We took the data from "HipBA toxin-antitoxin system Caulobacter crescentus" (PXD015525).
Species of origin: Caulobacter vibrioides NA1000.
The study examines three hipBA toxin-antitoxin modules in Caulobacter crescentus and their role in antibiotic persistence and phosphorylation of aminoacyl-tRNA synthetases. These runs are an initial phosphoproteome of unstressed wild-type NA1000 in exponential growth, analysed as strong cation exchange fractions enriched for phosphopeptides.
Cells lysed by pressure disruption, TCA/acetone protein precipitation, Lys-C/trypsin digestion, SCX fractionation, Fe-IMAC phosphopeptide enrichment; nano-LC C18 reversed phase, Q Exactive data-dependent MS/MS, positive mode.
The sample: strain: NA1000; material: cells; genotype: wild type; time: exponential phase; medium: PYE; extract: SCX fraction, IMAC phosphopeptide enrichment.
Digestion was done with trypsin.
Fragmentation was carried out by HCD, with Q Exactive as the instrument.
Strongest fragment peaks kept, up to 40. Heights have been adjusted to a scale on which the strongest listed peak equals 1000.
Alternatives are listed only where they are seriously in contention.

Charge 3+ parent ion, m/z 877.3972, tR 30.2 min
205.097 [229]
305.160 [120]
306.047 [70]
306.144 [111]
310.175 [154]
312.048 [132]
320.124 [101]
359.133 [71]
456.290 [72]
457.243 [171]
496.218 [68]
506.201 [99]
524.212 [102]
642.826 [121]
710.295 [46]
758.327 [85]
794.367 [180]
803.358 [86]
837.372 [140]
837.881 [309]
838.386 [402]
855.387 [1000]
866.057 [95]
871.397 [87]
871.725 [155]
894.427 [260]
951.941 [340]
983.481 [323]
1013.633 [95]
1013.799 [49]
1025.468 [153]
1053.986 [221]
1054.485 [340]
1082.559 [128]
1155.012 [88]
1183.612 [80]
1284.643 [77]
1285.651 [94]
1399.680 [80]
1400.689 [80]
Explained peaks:
  310.175 y2 +YK
  457.243 y3 +F
  758.327 y6 +GED
  855.387 y7 +P
  983.481 y8 +K
  1284.643 y11 +TTV
  642.826 y11^2
  1399.680 y12 +D
  794.367 y14^2 +GM
  837.881 y15^2 +S
  894.427 y16^2 +L
  951.941 y17^2 +D
  1025.468 y18^2 +F
  1053.986 y19^2 +G
  205.097 b2 +FG
  306.144 b3 +T
  524.212 b4 +W(diox)
  837.372 y7-H2O
  506.201 b4-H2O
  710.295 b6-H2O
  496.218 a4
  871.397 parent-H2O^3
  871.725 parent-NH3^3
  320.124 int. TW(diox)
  838.386 y15^2+i
  1054.485 y19^2+i
  1285.651 y11+i
  1400.689 y12+i
Candidates:
  FGTW(diox)GFDLSGMDTTVKPGEDFYK (confidence 90%)
Formula: C120H168N26O39S | Theoretical neutral mass: 2629.1683 Da | Matched intensity: 84% | Bonds covered: 15 of 22 | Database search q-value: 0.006 | From protein: Zinc metalloprotease (CCNA_03619, A0A0H3CCN8) | Species: Caulobacter vibrioides | Observed mass: 2629.170 Da